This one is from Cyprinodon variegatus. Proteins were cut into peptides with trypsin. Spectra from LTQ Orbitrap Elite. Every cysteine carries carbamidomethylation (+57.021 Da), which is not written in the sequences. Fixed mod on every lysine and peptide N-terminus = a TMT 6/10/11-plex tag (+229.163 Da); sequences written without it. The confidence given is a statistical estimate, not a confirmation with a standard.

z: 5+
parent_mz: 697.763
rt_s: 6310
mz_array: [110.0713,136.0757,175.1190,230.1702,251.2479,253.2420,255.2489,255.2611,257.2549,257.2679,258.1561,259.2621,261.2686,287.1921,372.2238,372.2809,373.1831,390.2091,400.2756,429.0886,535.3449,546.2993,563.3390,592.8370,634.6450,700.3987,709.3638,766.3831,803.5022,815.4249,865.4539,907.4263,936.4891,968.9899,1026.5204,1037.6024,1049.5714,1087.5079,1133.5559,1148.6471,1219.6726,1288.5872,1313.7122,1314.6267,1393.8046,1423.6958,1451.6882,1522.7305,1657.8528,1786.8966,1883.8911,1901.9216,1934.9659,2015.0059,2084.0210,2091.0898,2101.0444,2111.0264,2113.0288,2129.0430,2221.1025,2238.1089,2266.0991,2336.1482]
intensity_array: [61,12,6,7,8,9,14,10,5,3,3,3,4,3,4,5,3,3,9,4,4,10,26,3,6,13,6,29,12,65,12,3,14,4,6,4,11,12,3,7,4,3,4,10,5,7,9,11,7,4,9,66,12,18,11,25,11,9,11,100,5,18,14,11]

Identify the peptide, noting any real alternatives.
GIYHDPNCNKEDINHAVLAVGYGVNTR (0.99)

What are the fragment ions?
y1+	175.1190
y3+	390.2091
y5+	546.2993
y6+	709.3638
y7+	766.3831
y8+	865.4539
y9+	936.4891
y10+	1049.5714
y11+	1148.6471
y12+	1219.6726
b1+	287.1921
b2+	400.2756
b3+	563.3390
b4+	700.3987
b5+	815.4249
b7+	1026.5204
b10+	1657.8528
b11+	1786.8966
b12+	1901.9216
b12+++	634.6450
b13+	2015.0059
b14+	2129.0430
b15+	2266.0991
b15++	1133.5559
y2-H2O+	258.1561
y3-NH3+	373.1831
b14-H2O+	2111.0264
a2+	372.2809
a3+	535.3449
a14+	2101.0444
a15+	2238.1089
immonium H	110.0713
immonium Y	136.0757
intact tag	230.1702

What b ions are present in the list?
b1, b2, b3, b4, b5, b7, b10, b11, b12, b13, b14 and b15.

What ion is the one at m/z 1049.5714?
The identity of the m/z 1049.5714 peak is y10+: the last 10 residues (LAVGYGVNTR), charge 1+.

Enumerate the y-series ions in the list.
y1, y3, y5, y6, y7, y8, y9, y10, y11 and y12.

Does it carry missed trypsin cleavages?
1 missed, following K10.